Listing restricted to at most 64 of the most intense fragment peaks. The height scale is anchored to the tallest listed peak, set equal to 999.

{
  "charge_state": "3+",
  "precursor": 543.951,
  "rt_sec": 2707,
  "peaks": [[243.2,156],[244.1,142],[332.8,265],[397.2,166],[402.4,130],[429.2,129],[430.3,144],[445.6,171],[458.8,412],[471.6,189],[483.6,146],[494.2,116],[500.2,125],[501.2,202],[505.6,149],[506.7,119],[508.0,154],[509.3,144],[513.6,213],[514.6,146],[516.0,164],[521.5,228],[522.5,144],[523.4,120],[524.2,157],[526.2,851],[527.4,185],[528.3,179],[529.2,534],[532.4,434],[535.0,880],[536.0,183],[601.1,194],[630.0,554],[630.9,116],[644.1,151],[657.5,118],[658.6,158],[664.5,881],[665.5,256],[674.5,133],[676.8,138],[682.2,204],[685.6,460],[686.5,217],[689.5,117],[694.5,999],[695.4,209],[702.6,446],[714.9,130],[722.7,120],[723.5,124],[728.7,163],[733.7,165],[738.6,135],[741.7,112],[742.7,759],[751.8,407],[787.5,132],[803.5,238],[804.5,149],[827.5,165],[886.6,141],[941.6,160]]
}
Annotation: b2 (243.2), b7²⁺ (402.4), b4 (429.2), y4 (430.3), b9²⁺ (532.4), b10²⁺ or y10²⁺ (601.1), y11²⁺ (630.0), y6 (664.5), y6 M+1 (665.5), b6 (689.5), y12²⁺ (694.5), b13²⁺ (742.7), b7 (803.5), b7 M+1 (804.5), y7 (827.5), y8 (941.6)
Likeliest peptide: (cam)-GKEGFINYPHSPVK (70%)
Precursor neutral mass: 1628.831 Da

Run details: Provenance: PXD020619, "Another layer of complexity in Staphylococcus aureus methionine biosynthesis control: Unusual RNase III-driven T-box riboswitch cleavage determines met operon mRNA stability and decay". Taxonomy: Staphylococcus aureus subsp. aureus str. Newman. Peptides were generated by digestion with trypsin. The data were collected using CID fragmentation. Fragment m/z values are accurate only to about 0.5.